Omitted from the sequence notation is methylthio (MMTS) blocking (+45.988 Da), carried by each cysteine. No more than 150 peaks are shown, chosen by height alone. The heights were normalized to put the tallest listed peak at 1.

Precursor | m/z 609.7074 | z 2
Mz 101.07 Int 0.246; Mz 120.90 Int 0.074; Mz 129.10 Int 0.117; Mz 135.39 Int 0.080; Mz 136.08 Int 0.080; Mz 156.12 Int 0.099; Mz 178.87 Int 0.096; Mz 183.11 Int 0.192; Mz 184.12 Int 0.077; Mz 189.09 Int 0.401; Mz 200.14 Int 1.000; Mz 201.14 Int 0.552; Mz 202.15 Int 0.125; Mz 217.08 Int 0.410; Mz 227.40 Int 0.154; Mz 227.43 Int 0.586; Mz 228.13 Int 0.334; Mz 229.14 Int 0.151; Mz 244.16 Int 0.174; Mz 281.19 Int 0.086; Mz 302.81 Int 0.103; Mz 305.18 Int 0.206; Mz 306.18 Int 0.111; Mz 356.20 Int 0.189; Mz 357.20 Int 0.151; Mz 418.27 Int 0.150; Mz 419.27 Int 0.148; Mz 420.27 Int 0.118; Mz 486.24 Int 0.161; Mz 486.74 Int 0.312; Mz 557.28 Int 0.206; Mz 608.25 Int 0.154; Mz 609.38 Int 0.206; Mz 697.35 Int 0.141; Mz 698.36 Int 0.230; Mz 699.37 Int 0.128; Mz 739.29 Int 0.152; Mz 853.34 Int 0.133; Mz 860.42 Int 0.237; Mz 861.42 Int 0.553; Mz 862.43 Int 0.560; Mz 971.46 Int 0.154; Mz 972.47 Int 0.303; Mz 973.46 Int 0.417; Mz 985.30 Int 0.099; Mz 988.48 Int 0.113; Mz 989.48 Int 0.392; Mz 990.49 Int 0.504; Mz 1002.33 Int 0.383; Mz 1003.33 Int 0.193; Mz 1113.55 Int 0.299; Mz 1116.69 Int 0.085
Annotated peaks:
129.10,y1-H2O
189.09,a2
217.08,b2
244.16,y2
739.29,y6
853.34,y7
985.30,y8-NH3
1002.33,y8
1003.33,y8 isotope
Peptide candidates:
1) SECNMCNTPK | 90%
Theoretical neutral mass: 1217.4007 Da; Cleavages seen: 4 of 9; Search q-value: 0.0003; Protein's organism: Homo sapiens

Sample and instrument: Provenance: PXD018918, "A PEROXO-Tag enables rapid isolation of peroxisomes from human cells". Organism of origin: Homo sapiens. Recorded for this sample: strain: HEK293T; material: whole-cell lysate; extract: none (whole-cell digest); pool: Control-PEROXO and HA-PEROXO cells combined, high pH fractionated. Proteins were proteolysed with trypsin. The instrument used was Q Exactive HF-X.